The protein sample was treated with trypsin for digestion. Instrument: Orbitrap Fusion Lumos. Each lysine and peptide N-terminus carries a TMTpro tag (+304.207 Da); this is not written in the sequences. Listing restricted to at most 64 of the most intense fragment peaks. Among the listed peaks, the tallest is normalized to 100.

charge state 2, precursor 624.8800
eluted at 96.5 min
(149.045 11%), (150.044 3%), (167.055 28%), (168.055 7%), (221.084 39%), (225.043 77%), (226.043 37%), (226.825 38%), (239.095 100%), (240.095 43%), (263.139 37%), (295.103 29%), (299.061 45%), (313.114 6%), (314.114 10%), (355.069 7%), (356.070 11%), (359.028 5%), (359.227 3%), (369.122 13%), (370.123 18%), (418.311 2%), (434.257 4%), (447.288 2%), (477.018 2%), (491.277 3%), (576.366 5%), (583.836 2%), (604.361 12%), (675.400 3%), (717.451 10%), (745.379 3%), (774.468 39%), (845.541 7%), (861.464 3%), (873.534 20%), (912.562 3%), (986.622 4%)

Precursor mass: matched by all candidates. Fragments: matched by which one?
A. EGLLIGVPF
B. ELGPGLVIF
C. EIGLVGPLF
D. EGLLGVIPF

Answer: D, EGLLGVIPF. Series b and y, matched ions: 6 for A, 2 for B, 4 for C and 8 for D.

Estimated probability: 99%
Annotation:
* 263.139 = y2
* 434.257 = b1
* 491.277 = b2
* 576.366 = a3
* 604.361 = b3
* 717.451 = b4
* 774.468 = b5
* 845.541 = a6
* 873.534 = b6
* 986.622 = b7